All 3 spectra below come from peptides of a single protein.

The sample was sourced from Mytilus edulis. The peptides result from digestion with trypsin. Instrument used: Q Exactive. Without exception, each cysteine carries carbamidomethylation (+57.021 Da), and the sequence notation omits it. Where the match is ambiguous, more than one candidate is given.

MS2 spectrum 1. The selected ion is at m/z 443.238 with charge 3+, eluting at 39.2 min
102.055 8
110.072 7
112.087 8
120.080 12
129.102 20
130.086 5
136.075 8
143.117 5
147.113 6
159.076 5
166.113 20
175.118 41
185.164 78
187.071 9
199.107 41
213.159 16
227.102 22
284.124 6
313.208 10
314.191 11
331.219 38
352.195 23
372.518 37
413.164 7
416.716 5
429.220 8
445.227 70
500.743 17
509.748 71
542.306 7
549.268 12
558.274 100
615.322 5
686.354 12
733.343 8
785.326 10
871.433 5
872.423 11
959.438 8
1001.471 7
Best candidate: VLPEGEGSIDRR [near certain, 99%]
Assigned peaks: {"175.118": "y(1)", "331.219": "y(2)", "166.113": "y(2)^2", "352.195": "y(6)^2", "416.716": "y(7)^2", "445.227": "y(8)^2", "509.748": "y(9)^2", "558.274": "y(10)^2", "372.518": "y(10)^3", "213.159": "b(2)", "313.208": "y(2)-H2O", "314.191": "y(2)-NH3", "429.220": "y(3)-NH3", "542.306": "y(4)-NH3", "686.354": "y(6)-NH3", "871.433": "y(8)-H2O", "872.423": "y(8)-NH3", "1001.471": "y(9)-NH3", "500.743": "y(9)-H2O^2", "549.268": "y(10)-H2O^2", "185.164": "a(2)", "159.076": "internal EG-CO", "187.071": "internal EG", "199.107": "internal PE-CO", "227.102": "internal PE", "284.124": "internal PEG", "413.164": "internal PEGE", "102.055": "imm E", "112.087": "imm R-NH3"}

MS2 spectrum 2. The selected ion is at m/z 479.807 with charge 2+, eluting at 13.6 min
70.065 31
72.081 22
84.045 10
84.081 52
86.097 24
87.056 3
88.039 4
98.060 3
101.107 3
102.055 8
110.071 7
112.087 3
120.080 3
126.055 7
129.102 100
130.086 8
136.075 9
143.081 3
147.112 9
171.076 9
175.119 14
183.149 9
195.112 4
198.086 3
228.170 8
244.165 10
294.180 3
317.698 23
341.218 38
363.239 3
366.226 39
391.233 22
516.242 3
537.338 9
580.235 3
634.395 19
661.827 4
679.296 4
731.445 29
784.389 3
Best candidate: KVPPPVPPK [near certain, 99%]
Assigned peaks: {"147.112": "y(1)", "244.165": "y(2)", "341.218": "y(3)", "537.338": "y(5)", "634.395": "y(6)", "317.698": "y(6)^2", "731.445": "y(7)", "366.226": "y(7)^2", "228.170": "b(2)", "129.102": "y(1)-H2O", "130.086": "y(1)-NH3", "101.107": "a(1)", "195.112": "internal PP", "294.180": "internal VPP", "391.233": "internal VPPP", "70.065": "imm P", "72.081": "imm V", "84.081": "imm K-NH3"}

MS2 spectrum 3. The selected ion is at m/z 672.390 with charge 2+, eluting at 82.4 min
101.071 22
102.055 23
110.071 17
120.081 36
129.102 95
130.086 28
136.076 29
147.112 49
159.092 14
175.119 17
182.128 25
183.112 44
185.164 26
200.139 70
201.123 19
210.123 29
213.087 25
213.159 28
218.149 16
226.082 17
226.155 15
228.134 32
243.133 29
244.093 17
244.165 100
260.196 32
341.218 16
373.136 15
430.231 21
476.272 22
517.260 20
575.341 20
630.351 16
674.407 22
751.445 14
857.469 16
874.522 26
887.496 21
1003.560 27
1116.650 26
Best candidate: QVIETVVVTDIK [near certain, 99%]
Assigned peaks: {"147.112": "y(1)", "260.196": "y(2)", "476.272": "y(4)", "575.341": "y(5)", "674.407": "y(6)", "874.522": "y(8)", "1003.560": "y(9)", "1116.650": "y(10)", "228.134": "b(2)", "341.218": "b(3)", "129.102": "y(1)-H2O", "130.086": "y(1)-NH3", "210.123": "b(2)-H2O", "101.071": "a(1)", "200.139": "a(2)", "102.055": "imm E"}

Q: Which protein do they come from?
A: Protein 4.1 homolog,Cytoskeletal protein 4.1,Band 4.1-like protein 1,Band 4.1-like protein 2,Protein 4.1,Band 4.1-like protein 3 (MEDL_32026, A0A8S3SC82).